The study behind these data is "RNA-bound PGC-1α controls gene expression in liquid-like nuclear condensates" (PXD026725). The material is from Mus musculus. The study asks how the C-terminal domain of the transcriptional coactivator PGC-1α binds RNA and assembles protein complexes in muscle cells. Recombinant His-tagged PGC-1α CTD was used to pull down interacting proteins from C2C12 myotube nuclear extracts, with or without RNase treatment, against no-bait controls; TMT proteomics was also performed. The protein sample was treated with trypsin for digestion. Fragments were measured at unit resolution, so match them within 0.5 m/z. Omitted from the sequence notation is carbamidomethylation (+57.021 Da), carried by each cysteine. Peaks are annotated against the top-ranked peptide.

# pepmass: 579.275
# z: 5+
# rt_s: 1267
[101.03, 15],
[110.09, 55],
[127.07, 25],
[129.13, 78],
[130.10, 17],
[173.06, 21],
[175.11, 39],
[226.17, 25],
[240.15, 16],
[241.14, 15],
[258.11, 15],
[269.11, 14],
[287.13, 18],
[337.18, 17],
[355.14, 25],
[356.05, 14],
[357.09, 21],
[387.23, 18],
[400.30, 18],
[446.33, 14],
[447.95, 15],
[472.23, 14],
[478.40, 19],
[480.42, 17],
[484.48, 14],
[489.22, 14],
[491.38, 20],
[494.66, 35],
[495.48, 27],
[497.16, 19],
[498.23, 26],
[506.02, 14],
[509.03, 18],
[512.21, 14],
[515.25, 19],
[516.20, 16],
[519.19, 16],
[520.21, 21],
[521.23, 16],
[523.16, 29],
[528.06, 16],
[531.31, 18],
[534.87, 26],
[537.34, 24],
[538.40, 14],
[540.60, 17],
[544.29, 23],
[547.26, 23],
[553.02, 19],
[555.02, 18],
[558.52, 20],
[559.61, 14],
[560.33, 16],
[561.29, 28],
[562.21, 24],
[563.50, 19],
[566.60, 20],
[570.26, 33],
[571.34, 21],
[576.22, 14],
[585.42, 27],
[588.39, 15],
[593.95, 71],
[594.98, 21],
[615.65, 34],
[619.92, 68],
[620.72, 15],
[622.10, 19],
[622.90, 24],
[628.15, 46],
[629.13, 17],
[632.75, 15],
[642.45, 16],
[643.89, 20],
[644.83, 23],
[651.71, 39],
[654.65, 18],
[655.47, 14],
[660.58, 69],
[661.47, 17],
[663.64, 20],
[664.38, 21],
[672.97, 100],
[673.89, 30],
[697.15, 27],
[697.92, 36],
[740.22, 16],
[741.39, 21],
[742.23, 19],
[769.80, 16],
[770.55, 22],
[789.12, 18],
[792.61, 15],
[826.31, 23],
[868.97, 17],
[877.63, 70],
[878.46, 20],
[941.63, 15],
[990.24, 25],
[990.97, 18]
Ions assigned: y1 +R = 175.11, y4 +AAE = 446.33, y5 +T = 547.26, y10^2 = 593.95, y12^2 +GT = 672.97, y13^2 +H = 741.39, y13^3 = 494.66, y14^2 +G = 769.80, y17^2 +GSA = 877.63, y18^2 +K = 941.63, y18^3 = 628.15, y19^2 +P = 990.24, y19^3 = 660.58, b2 +GD = 173.06, b3 +N = 287.13, b4 +L = 400.30, b10^2 = 570.26, b12^2 +GS = 642.45, b3-18 = 269.11, immonium H = 110.09
Peptide: GDNLQEEQPKGSAGHGTPERQETAAER
Posterior probability: 99%
Share of listed intensity explained: 30% | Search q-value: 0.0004 | Organism: Mus musculus | Observed mass: 2891.339 Da | Stretches of unproven order: G1-D2, Q5-Q8, G11-S12, G16-T17, P18-E22, A24-E26